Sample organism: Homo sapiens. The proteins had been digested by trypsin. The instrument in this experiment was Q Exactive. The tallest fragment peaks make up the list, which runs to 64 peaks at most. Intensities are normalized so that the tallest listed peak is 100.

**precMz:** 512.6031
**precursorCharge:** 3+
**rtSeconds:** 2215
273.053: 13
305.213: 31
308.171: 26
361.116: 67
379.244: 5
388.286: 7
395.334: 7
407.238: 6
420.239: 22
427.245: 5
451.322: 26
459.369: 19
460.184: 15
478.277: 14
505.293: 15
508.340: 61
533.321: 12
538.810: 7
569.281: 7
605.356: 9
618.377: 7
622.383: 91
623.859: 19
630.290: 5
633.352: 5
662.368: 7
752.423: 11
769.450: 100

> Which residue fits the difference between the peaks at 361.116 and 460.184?
The gap amounts to 99.068; the matching residue is valine (V) at residue mass 99.068.

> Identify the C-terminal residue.
Lysine [K].

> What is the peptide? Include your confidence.
#1 C(cam)EAVIGHFNGK(tmtpro) (prob. 99%)

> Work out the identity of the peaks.
769.450: y4
622.383: y3
361.116: b3
508.340: y2
305.213: intact tag
451.322: y1
308.171: int(IGH)
623.859: y9^2
460.184: b4
752.423: y4-17
605.356: y3-17
538.810: y7^2
407.238: int(VIGH)
630.290: b6